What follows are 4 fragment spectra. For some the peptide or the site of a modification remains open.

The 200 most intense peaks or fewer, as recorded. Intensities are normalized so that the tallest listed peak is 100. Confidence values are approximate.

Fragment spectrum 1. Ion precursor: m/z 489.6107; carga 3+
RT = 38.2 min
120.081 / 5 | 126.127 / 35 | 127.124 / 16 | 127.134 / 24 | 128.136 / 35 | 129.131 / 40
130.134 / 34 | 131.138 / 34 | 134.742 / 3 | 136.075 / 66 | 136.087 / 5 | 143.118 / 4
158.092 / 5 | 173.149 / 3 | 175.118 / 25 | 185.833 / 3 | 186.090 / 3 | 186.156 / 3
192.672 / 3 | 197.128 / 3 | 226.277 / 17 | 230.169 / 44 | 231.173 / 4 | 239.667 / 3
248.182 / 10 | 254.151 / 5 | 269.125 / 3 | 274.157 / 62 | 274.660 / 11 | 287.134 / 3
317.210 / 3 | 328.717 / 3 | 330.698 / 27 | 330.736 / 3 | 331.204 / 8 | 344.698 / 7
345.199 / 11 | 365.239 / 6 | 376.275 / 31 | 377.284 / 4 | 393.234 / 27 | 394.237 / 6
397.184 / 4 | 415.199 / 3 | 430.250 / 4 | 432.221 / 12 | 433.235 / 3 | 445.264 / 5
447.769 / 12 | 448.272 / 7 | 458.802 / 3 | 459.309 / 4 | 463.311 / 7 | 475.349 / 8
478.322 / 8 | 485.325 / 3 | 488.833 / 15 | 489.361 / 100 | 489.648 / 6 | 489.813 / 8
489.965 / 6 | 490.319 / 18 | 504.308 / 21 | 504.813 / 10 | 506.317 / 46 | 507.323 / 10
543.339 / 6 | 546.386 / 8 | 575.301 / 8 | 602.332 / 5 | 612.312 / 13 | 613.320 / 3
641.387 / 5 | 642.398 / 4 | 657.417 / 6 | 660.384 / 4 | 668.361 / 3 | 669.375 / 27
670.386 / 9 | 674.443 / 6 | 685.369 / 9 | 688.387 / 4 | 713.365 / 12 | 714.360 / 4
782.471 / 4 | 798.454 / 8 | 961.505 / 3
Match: unassigned

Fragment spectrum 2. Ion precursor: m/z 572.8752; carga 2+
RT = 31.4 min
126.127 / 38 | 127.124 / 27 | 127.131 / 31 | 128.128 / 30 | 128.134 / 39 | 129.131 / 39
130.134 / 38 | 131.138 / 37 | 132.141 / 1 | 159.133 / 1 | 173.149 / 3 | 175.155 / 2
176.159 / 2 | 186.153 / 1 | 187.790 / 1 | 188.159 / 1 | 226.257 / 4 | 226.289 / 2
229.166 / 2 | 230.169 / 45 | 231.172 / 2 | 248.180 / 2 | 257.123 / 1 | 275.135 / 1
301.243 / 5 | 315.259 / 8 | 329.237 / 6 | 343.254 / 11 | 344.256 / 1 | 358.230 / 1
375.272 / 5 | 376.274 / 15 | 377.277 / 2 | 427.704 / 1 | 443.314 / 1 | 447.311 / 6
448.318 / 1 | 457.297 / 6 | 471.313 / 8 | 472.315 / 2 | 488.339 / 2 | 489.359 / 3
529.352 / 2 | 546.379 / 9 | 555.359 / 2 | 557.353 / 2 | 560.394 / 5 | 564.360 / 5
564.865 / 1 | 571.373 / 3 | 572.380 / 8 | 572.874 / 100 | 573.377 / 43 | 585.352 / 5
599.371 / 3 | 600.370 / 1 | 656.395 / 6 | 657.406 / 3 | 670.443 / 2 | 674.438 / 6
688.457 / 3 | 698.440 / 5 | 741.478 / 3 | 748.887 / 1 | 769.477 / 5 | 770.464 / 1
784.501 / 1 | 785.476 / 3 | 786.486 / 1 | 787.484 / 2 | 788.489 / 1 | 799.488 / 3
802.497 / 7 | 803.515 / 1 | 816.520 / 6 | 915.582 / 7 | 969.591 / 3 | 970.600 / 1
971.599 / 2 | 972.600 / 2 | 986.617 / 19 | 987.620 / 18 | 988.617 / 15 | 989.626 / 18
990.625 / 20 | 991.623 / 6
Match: (+229.16)-LNGALAK(+229.16) 55%
Identified fragments: [(572.87, "p^2"), (230.17, "tag ion"), (573.38, "p^2 iso1"), (129.13, "tag reporter"), (128.13, "tag reporter"), (126.13, "tag reporter"), (130.13, "tag reporter"), (131.14, "tag reporter"), (127.13, "tag reporter"), (128.13, "tag reporter"), (127.12, "tag reporter"), (376.27, "y1"), (343.25, "b1"), (315.26, "a1"), (802.50, "y6"), (447.31, "y2"), (457.30, "b2"), (585.35, "b4"), (769.48, "b6"), (564.36, "p-NH3^2"), (560.39, "y3"), (698.44, "b5"), (785.48, "y6-NH3"), (741.48, "a6"), (688.46, "y5"), (377.28, "y1 iso1"), (670.44, "a5"), (231.17, "tag ion iso1"), (132.14, "tag reporter iso1"), (344.26, "b1 iso1"), (448.32, "y2 iso1"), (786.49, "y6-NH3 iso1"), (564.87, "p-NH3^2 iso1")]

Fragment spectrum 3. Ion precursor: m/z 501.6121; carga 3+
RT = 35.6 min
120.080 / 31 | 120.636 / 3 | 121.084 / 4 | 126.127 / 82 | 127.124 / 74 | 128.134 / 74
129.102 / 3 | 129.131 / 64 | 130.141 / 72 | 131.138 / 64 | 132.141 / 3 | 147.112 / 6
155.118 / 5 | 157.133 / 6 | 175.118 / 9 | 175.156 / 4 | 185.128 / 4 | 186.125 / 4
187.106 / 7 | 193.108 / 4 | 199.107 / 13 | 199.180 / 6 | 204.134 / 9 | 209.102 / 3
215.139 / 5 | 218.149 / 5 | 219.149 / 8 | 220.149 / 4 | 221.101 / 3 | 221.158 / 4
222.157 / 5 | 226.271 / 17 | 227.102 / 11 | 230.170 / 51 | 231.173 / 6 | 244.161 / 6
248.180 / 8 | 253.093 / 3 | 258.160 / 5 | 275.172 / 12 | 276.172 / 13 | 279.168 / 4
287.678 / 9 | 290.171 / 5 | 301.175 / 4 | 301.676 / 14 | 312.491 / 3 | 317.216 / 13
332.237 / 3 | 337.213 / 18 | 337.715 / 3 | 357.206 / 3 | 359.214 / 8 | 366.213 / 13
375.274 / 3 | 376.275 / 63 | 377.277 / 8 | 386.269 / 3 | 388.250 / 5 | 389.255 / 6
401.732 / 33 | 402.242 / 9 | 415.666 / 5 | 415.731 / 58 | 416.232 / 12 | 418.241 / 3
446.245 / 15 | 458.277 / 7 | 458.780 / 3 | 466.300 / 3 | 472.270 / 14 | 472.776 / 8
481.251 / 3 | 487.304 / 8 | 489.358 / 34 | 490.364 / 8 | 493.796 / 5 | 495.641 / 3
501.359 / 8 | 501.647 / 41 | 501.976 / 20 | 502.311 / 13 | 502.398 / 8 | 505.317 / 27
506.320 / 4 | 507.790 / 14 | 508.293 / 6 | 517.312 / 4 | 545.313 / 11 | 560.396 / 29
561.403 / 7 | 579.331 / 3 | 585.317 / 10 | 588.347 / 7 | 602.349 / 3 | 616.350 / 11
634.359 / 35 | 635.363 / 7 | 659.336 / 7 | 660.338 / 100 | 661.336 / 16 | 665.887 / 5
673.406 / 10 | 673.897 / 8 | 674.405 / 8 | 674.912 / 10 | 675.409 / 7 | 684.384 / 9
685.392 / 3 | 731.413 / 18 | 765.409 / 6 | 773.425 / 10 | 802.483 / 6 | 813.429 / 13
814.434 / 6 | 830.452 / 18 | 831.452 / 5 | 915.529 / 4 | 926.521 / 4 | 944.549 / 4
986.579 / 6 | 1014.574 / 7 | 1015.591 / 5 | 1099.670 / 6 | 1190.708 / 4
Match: no reliable match

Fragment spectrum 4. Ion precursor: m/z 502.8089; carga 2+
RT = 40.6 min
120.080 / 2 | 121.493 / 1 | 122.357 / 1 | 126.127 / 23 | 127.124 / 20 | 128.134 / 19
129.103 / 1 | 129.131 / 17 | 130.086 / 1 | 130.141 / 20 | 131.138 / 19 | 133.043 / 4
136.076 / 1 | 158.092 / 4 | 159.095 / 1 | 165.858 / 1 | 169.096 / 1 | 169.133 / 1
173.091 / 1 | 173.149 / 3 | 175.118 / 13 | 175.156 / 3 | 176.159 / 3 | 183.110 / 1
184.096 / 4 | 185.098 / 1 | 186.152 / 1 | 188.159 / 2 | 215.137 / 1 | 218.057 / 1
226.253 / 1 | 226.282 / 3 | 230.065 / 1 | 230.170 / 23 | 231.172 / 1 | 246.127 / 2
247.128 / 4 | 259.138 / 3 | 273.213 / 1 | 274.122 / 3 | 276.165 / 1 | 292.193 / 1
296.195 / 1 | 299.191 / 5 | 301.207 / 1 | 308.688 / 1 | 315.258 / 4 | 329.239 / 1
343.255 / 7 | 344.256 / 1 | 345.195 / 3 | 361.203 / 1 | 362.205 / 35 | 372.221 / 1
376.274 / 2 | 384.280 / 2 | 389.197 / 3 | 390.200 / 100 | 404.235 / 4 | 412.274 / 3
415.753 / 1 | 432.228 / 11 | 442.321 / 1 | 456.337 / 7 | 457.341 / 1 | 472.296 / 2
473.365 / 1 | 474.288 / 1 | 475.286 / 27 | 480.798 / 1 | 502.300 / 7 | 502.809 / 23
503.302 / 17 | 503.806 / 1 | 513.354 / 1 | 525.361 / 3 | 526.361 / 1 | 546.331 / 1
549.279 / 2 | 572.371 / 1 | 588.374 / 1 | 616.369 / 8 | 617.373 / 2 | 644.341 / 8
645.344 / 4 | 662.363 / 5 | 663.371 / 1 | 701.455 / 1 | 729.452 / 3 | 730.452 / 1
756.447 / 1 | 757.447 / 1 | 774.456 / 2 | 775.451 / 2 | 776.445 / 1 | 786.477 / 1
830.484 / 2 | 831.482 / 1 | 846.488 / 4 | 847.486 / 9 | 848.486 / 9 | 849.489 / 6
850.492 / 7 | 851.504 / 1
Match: no peptide assigned

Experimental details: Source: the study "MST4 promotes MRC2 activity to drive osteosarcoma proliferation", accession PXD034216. Derived from Homo sapiens. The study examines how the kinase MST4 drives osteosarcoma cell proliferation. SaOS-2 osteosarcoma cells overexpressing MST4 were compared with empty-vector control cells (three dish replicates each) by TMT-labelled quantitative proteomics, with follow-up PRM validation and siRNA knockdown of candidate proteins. Recorded for this sample: strain: SaOS-2; material: osteosarcoma cells; tmt mix: MST4 overexpression and empty vector control, three replicates each. For digestion, trypsin was used. Precursors were fragmented using HCD; instrument: Orbitrap Fusion.